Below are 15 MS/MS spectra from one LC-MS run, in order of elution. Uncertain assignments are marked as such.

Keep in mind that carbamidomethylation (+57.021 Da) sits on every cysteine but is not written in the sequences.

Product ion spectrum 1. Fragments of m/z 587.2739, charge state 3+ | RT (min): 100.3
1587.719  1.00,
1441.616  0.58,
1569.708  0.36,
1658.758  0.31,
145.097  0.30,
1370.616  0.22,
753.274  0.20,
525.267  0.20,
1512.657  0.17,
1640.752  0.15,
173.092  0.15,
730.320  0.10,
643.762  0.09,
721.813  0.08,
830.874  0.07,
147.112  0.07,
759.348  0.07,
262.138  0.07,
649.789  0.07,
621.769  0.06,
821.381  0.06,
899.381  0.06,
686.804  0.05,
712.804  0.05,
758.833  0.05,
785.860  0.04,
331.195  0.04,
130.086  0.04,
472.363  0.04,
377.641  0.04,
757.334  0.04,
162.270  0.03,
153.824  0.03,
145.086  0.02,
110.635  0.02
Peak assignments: 130.086 = y1-NH3, 145.097 = a2, 147.112 = y1, 173.092 = b2, 262.138 = y2, 753.274 = b7, 785.860 = y13-NH3^2, 1569.708 = y13-H2O, 1587.719 = y13, 1640.752 = y14-H2O, 1658.758 = y14
Plausible peptides:
* TAAEQVDYLEQLVDK, carrying a calcium ion in place of two protons (+37.947 Da) at an undetermined site, probability 40%

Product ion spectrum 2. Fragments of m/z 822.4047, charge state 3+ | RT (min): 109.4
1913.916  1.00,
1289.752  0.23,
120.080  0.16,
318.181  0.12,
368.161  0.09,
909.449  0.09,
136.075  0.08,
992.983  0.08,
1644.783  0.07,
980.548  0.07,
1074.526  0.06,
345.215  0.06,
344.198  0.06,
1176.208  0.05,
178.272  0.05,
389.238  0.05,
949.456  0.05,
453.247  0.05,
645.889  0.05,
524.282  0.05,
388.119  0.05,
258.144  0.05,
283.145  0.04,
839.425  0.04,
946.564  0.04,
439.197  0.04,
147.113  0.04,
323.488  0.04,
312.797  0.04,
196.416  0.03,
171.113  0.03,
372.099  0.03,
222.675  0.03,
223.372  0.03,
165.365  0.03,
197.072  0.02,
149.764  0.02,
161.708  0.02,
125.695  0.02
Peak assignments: 120.080 = Imm-F, 136.075 = Imm-Y, 147.113 = y1, 171.113 = b2, 258.144 = y2-H2O, 318.181 = b3, 368.161 = int. GFY, 389.238 = y3, 439.197 = int. GFYA, 992.983 = y19^2, 1074.526 = y20^2, 1644.783 = y15, 1913.916 = y18
Plausible peptides:
* LGFYAPTAGQEASQLASQYALEK and a sodium ion in place of a proton (+21.982 Da), position not fixed by the fragments, probability 40%

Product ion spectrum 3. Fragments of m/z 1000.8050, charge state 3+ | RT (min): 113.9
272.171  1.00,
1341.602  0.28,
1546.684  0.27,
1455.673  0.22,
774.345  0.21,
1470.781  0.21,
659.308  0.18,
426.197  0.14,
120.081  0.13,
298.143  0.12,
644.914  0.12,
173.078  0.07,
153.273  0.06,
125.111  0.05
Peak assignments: 120.081 = Imm-F, 272.171 = y2, 426.197 = int. PAEQ, 659.308 = y6, 774.345 = y7, 1341.602 = b12, 1546.684 = y14
Plausible peptides:
* NVLHPM[Oxidation]GWDAFGLPAEQYALDTGNDPR, probability 50%
* NVLHPMGW[Oxidation]DAFGLPAEQYALDTGNDPR, probability 5%
Same sequence; the site is what is uncertain.

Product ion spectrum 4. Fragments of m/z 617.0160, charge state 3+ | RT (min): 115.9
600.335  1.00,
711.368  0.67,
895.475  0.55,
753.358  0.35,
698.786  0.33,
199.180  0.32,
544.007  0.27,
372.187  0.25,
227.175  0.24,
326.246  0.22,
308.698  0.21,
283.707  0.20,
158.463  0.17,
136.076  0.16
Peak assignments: 199.180 = a2, 227.175 = b2, 326.246 = b3, 372.187 = y3-H2O, 600.335 = y5, 711.368 = y6-NH3, 895.475 = b8
Plausible peptides:
* LLVLDDPELIQPIQDK, probability 90%

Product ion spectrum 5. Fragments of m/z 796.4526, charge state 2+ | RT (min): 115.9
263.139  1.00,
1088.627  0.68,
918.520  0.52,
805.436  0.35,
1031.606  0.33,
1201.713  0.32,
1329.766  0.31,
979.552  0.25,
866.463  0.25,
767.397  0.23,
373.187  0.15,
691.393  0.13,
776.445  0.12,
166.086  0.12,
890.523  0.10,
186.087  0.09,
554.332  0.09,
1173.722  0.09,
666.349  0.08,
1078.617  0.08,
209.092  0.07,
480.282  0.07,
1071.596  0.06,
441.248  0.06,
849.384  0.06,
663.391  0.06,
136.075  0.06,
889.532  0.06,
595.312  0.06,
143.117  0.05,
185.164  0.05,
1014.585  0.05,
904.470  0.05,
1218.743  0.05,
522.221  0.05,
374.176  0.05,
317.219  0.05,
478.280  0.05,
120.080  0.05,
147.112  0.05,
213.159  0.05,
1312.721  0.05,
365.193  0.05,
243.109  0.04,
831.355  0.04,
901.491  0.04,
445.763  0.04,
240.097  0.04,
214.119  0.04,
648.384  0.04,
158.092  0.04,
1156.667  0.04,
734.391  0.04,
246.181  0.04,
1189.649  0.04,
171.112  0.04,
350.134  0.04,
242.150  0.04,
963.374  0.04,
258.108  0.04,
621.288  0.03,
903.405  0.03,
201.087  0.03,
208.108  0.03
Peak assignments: 120.080 = Imm-F, 143.117 = int. AV-CO, 166.086 = y1, 171.112 = int. AV, 214.119 = b3, 242.150 = int. QI, 263.139 = y2, 365.193 = int. IHN, 373.187 = y3-H2O, 374.176 = y3-NH3, 441.248 = b5, 478.280 = int. VQIH, 554.332 = b6, 691.393 = b7, 805.436 = b8, 890.523 = a9, 901.491 = b9-NH3, 918.520 = b9, 1014.585 = b10-NH3, 1031.606 = b10, 1071.596 = b11-NH3, 1088.627 = b11, 1173.722 = a12, 1201.713 = b12, 1329.766 = b13
Plausible peptides:
* AAAVQIHNLLGIQPF, probability 99%

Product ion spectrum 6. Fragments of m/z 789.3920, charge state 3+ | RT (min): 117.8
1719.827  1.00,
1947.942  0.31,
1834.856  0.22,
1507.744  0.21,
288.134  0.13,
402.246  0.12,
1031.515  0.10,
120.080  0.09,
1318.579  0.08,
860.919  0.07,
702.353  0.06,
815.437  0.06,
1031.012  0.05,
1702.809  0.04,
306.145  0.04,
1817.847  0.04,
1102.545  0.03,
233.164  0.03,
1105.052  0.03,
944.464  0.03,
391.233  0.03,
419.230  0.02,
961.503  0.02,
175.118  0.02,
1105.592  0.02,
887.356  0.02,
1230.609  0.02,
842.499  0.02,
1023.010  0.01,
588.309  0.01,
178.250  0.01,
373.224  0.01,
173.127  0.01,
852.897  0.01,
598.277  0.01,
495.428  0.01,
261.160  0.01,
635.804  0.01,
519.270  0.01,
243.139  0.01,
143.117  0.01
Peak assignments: 120.080 = Imm-F, 175.118 = y1, 233.164 = int. FI-CO, 261.160 = int. FI, 288.134 = b3-H2O, 306.145 = b3, 391.233 = a4, 402.246 = y4, 419.230 = b4, 588.309 = y6, 702.353 = y7, 815.437 = y8, 1031.012 = y20^2, 1031.515 = y10, 1102.545 = y11, 1230.609 = y12, 1702.809 = y17-NH3, 1719.827 = y17, 1834.856 = y18, 1947.942 = y19
Plausible peptides:
* GTFIIDPDGVVQASEINADGIGR with a sodium ion in place of a proton (+21.982 Da) (unlocalised), probability 90%

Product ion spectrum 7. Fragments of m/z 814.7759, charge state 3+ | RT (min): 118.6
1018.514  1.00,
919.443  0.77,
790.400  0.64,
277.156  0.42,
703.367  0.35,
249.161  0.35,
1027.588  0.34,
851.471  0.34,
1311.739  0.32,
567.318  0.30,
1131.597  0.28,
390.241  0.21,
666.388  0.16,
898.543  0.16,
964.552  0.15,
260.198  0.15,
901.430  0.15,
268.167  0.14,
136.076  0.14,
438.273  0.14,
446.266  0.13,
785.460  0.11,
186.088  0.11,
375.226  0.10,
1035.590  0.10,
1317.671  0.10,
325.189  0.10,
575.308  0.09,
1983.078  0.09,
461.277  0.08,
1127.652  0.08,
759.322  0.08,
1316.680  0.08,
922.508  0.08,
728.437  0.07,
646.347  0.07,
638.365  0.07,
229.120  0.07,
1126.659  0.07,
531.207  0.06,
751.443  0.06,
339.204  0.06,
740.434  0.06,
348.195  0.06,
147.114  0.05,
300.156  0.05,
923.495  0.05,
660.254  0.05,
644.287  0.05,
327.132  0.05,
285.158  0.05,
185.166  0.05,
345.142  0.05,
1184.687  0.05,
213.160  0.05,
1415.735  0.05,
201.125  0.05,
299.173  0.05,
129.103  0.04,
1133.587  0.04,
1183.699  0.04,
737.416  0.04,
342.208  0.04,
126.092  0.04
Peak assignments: 126.092 = Imm-K(ac)-NH3, 129.103 = y1-H2O, 136.076 = Imm-Y, 147.114 = y1, 185.166 = int. IV-CO, 186.088 = int. GQ, 201.125 = int. EV-CO, 213.160 = int. IV, 229.120 = int. EV, 249.161 = a2, 260.198 = y2, 268.167 = int. PK[Acetyl], 277.156 = b2, 285.158 = int. VGQ, 299.173 = int. GQI, 300.156 = int. GLE, 325.189 = int. PK[Acetyl]G, 339.204 = int. APK[Acetyl], 345.142 = int. ESGA, 375.226 = y3, 390.241 = b3, 438.273 = int. PK[Acetyl]GL, 446.266 = y4, 461.277 = b4, 567.318 = int. PK[Acetyl]GLE, 575.308 = y5, 646.347 = y6, 666.388 = int. PK[Acetyl]GLEV, 703.367 = y7, 728.437 = b6, 785.460 = b7, 790.400 = y8, 898.543 = b8, 901.430 = y9-H2O, 919.443 = y9, 1018.514 = y10, 1027.588 = b9, 1126.659 = b10, 1127.652 = b10+i, 1131.597 = y11, 1311.739 = b12, 1316.680 = y13, 1415.735 = y14
Plausible peptides:
* YIIAPK[Acetyl]GLEVGQIVESGAEADIK, probability 90%

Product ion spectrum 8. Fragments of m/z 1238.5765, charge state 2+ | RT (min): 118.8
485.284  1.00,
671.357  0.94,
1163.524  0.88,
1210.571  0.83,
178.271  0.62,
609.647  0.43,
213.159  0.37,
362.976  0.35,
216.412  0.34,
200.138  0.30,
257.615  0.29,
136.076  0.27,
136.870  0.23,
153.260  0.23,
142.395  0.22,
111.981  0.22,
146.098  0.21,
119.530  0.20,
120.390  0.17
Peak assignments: 136.076 = Imm-Y, 213.159 = b2, 485.284 = y4, 671.357 = y5
Plausible peptides:
* IVVDQDQAEWYDDIDWPVNR, probability 60%

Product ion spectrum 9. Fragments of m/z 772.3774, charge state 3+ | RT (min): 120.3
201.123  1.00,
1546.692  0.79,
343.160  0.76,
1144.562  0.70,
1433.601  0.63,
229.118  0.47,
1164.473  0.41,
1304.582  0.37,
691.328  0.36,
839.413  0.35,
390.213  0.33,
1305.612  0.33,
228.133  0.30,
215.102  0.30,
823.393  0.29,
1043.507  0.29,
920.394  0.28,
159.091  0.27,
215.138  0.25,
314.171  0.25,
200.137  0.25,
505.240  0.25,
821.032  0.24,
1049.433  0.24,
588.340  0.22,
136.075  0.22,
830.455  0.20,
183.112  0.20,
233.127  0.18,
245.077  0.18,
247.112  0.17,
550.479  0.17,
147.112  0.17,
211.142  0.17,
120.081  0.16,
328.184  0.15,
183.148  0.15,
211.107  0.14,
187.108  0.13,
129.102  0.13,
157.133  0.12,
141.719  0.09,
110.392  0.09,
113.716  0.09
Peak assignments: none
Plausible peptides: none found

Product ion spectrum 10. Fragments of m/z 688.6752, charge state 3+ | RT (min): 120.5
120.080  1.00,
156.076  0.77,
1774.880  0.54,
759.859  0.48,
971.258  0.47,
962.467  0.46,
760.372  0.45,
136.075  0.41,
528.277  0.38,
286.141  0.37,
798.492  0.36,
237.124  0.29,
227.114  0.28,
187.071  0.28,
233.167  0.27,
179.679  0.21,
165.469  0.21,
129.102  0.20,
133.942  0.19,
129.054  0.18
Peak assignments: 120.080 = Imm-F, 156.076 = y1, 187.071 = b2, 227.114 = y2, 286.141 = b3, 528.277 = y5, 759.859 = y14^2, 962.467 = y9
Plausible peptides:
* EGVFLPPSQFEGTFLSTAH, probability 90%

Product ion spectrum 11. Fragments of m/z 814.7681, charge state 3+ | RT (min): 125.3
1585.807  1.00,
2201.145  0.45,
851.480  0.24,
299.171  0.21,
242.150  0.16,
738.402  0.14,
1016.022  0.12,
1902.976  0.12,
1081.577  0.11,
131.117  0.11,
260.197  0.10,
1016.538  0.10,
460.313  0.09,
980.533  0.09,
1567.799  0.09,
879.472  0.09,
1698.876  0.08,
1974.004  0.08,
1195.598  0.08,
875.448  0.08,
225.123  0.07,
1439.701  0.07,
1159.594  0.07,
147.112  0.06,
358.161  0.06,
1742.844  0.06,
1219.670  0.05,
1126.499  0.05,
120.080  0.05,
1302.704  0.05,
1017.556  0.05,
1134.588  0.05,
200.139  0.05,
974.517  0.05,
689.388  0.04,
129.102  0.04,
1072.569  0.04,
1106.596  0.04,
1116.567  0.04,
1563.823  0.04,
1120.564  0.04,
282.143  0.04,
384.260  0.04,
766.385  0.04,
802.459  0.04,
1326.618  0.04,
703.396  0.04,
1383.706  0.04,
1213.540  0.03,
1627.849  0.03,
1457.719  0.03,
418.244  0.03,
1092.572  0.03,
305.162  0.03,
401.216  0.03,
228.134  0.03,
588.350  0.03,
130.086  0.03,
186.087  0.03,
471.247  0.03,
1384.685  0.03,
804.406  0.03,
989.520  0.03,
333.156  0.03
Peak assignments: none
Plausible peptides: no confident match

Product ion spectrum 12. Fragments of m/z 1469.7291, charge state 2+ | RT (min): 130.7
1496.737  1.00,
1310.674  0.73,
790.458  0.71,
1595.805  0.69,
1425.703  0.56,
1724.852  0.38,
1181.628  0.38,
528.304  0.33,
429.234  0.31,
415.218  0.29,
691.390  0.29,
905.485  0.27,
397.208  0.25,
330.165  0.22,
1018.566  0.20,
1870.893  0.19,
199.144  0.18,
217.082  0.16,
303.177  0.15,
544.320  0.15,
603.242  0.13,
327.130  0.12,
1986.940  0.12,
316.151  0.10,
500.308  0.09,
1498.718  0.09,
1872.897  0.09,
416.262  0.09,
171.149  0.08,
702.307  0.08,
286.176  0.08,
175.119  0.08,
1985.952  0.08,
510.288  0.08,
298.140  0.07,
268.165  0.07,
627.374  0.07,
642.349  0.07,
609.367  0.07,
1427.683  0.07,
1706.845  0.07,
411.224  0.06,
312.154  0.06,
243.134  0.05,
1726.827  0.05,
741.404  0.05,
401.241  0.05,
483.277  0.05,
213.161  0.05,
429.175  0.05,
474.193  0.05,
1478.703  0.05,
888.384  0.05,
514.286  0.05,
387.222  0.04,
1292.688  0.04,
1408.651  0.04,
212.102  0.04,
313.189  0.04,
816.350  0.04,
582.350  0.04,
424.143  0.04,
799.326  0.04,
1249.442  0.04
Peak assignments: 171.149 = a2, 175.119 = y1, 199.144 = b2, 212.102 = int. NP, 213.161 = int. IV, 217.082 = int. SE, 243.134 = int. EI, 268.165 = b3-H2O, 286.176 = b3, 298.140 = int. VSE-H2O, 303.177 = y3, 312.154 = int. SEI-H2O, 316.151 = int. VSE, 327.130 = int. PND, 330.165 = int. SEI, 387.222 = a4, 397.208 = b4-H2O, 415.218 = b4, 416.262 = y4, 429.234 = int. VSEI, 500.308 = a5, 510.288 = b5-H2O, 528.304 = b5, 544.320 = y5, 603.242 = int. PNDFE, 609.367 = b6-H2O, 627.374 = b6, 691.390 = y6, 702.307 = int. PNDFEV, 790.458 = y7, 905.485 = y8, 1018.566 = y9, 1181.628 = y10, 1310.674 = y11, 1425.703 = y12, 1496.737 = y13, 1595.805 = y14, 1706.845 = y15-H2O, 1724.852 = y15, 1986.940 = y17
Plausible peptides:
* VVSEIVNPNDFEVADEYLDVFQIGAR, probability 99%

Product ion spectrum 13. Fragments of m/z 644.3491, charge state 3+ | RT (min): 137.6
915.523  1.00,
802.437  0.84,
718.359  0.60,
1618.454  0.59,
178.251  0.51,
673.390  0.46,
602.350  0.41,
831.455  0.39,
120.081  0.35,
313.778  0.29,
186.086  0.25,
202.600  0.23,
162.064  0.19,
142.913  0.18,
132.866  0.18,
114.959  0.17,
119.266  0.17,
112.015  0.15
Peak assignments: 186.086 = b2, 602.350 = y6, 673.390 = y7, 802.437 = y8, 915.523 = y9
Plausible peptides:
* ANPYMALAAILEAGLDGIK, probability 90%

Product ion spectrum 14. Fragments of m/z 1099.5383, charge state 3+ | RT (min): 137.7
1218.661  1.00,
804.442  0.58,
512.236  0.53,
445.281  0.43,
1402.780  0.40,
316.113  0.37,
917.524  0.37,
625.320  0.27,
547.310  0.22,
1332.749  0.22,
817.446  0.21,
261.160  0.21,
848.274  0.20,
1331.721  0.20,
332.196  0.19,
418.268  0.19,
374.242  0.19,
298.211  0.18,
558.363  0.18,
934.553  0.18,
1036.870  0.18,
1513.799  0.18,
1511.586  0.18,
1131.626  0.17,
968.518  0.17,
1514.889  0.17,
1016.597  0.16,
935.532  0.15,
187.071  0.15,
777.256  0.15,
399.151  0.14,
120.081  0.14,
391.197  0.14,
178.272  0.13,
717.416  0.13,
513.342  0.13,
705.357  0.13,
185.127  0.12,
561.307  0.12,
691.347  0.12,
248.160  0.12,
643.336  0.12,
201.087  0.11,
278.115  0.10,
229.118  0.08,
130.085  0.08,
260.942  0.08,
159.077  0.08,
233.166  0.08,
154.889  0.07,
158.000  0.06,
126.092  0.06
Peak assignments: 126.092 = Imm-K(ac)-NH3, 130.085 = y1-NH3, 159.077 = a2, 185.127 = int. AI, 187.071 = b2, 201.087 = int. AE, 248.160 = y2, 316.113 = b3, 418.268 = y4, 512.236 = b5-H2O, 547.310 = y5, 625.320 = b6-H2O, 643.336 = b6, 717.416 = y6, 804.442 = y7, 917.524 = y8, 1016.597 = y9, 1131.626 = y10, 1218.661 = y11, 1402.780 = y13, 1513.799 = y14-NH3
Plausible peptides:
* DAEITIYADGSDESDAIQAISDVLSK[Acetyl]EGLTK, probability 40%

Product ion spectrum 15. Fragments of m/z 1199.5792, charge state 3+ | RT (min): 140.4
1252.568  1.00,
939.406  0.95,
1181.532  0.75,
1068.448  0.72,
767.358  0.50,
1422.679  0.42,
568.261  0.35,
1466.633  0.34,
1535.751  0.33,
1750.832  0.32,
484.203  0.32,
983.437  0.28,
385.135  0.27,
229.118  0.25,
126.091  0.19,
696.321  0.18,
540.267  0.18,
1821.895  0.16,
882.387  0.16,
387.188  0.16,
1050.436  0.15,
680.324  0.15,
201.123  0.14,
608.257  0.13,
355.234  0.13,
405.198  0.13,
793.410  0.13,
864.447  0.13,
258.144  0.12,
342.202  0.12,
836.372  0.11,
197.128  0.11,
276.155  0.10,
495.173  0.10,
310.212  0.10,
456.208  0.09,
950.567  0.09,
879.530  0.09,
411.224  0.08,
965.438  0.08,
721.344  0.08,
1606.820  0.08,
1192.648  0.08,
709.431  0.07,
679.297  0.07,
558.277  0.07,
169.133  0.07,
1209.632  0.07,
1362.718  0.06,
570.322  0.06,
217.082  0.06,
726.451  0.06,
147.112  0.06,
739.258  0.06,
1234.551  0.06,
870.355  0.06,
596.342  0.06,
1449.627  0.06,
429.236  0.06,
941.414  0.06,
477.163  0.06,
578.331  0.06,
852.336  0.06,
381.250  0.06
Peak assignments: 126.091 = Imm-K(ac)-NH3, 147.112 = y1, 169.133 = int. VP-CO, 197.128 = int. VP, 201.123 = a2, 217.082 = int. SE, 229.118 = b2, 258.144 = y2-H2O, 276.155 = y2, 310.212 = int. PVI, 342.202 = b3, 355.234 = int. ALK[Acetyl], 381.250 = int. PVIA, 385.135 = int. PGDD, 387.188 = y3-H2O, 405.198 = y3, 411.224 = b4-H2O, 429.236 = b4, 484.203 = int. PGDDV, 495.173 = int. SEYD, 540.267 = b5-H2O, 558.277 = b5, 568.261 = y4, 679.297 = y5-NH3, 696.321 = y5, 721.344 = b6, 767.358 = y6, 836.372 = b7, 882.387 = y7, 939.406 = y8, 965.438 = b8-H2O, 983.437 = b8, 1050.436 = y9-H2O, 1068.448 = y9, 1181.532 = y10, 1234.551 = y11-H2O, 1252.568 = y11, 1422.679 = y12, 1466.633 = b13, 1535.751 = y13, 1750.832 = y16, 1821.895 = y17
Plausible peptides:
* DLLSEYDFPGDDVPVIAGSALK[Acetyl]ALEGDAQYEEK, probability 90%

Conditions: Source species: Staphylococcus aureus. Digestion of the proteins employed trypsin. Source instrument: Orbitrap Fusion Lumos.